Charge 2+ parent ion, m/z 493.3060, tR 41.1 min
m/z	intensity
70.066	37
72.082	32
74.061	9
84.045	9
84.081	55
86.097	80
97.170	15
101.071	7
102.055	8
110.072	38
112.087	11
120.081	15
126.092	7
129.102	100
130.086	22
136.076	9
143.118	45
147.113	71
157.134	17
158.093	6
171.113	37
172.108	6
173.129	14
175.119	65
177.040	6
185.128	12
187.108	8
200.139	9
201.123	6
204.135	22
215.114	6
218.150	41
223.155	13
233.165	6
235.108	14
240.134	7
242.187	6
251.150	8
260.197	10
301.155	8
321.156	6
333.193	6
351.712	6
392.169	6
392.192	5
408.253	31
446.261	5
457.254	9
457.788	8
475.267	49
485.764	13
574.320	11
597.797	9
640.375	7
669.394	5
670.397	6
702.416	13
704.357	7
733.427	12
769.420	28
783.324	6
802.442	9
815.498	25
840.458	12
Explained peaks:
* 147.113 = y_1 +K
* 204.135 = y_2 +G
* 446.261 = y_4 +EL
* 574.320 = y_5 +Q
* 702.416 = y_6 +K
* 351.712 = y_6++
* 815.498 = y_7 +I
* 408.253 = y_7++
* 457.788 = y_8++ +V
* 171.113 = b_2 +AV
* 669.394 = b_6
* 129.102 = y_1-H2O
* 130.086 = y_1-NH3
* 187.108 = y_2-NH3
* 143.118 = a_2
* 72.082 = immonium V
* 84.045 = immonium E-H2O
* 84.081 = immonium K-NH3
* 86.097 = immonium L/I
* 101.071 = immonium Q
* 102.055 = immonium E
Sequence: AVIKQELGK (confidence 0.99)
PTMs: none
Theoretical neutral mass: 984.5968 Da
Cleavages seen: 8 of 8
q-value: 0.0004

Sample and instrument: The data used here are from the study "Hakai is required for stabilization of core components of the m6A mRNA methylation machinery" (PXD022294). This sample is of Drosophila melanogaster origin. Sample details: strain: S2R+; material: cells; genotype: control knockdown (lacZ dsRNA). The protease here was trypsin. How were the spectra acquired? On Q Exactive Plus, using HCD.